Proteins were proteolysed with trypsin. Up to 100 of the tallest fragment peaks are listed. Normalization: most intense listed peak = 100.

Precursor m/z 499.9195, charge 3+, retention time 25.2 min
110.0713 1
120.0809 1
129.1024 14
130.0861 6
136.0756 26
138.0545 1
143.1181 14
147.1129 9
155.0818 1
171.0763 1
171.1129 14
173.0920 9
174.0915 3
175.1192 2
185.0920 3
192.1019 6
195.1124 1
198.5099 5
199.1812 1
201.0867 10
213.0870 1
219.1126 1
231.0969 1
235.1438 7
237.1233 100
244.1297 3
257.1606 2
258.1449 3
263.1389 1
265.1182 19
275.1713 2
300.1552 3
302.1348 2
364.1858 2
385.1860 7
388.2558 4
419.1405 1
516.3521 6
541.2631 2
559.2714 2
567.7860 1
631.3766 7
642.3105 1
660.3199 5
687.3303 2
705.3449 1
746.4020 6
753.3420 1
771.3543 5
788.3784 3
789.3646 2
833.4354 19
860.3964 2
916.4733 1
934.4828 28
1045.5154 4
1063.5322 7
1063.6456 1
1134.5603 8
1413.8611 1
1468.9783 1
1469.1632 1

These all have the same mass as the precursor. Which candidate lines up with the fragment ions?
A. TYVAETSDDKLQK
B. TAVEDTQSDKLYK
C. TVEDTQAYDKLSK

Best fit: A

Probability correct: 0.99
Peaks accounted for:
129.1024  y(1)-H2O+
130.0861  y(1)-NH3+
136.0756  imm Y
143.1181  internal VA-CO
147.1129  y(1)+
171.1129  internal VA
173.0920  internal AE-CO
201.0867  internal AE
213.0870  internal ET-H2O
231.0969  internal ET
235.1438  internal YV-CO
237.1233  a(2)+
244.1297  internal DK
257.1606  y(2)-H2O+
258.1449  y(2)-NH3+
263.1389  internal YV
265.1182  b(2)+
275.1713  y(2)+
300.1552  internal VAE
302.1348  internal AET
364.1858  b(3)+
388.2558  y(3)+
419.1405  internal TSDD
516.3521  y(4)+
559.2714  y(10)-NH3++
567.7860  y(10)++
631.3766  y(5)+
746.4020  y(6)+
833.4354  y(7)+
916.4733  y(8)-H2O+
934.4828  y(8)+
1045.5154  y(9)-H2O+
1063.5322  y(9)+
1134.5603  y(10)+